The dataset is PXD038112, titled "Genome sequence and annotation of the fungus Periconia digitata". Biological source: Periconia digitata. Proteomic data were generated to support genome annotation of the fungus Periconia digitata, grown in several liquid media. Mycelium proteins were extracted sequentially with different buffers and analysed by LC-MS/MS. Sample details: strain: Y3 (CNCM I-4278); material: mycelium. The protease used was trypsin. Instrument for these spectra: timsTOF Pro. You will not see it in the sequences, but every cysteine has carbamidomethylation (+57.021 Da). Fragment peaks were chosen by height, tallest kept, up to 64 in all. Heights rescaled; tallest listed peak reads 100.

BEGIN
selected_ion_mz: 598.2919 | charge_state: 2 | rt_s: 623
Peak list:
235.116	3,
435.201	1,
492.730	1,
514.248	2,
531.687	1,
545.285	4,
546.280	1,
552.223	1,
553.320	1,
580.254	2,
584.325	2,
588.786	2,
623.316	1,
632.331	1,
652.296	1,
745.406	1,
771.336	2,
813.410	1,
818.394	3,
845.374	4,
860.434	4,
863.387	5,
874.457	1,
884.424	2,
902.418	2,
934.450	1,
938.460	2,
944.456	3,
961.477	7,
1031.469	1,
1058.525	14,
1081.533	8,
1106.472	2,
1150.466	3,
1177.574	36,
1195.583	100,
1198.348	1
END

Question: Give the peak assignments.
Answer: 545.285 y5+ | 745.406 y7+ | 860.434 y8+ | 961.477 y9+ | 1058.525 y10+ | 235.116 b2+ | 863.387 b8+ | 845.374 b8-H2O+ | 944.456 b9-H2O+ | 1031.469 b10-H2O+ | 1195.583 parent+

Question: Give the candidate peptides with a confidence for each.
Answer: HPTDTVPDVSK
Reliability: 99%
Alternatives: none in contention

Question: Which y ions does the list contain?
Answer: y5, y7, y8, y9 and y10.

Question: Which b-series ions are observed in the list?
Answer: b2 and b8.

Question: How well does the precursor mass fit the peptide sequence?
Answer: The calculated m/z is 598.3013, so the error is -15.7 ppm.

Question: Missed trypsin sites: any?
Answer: None.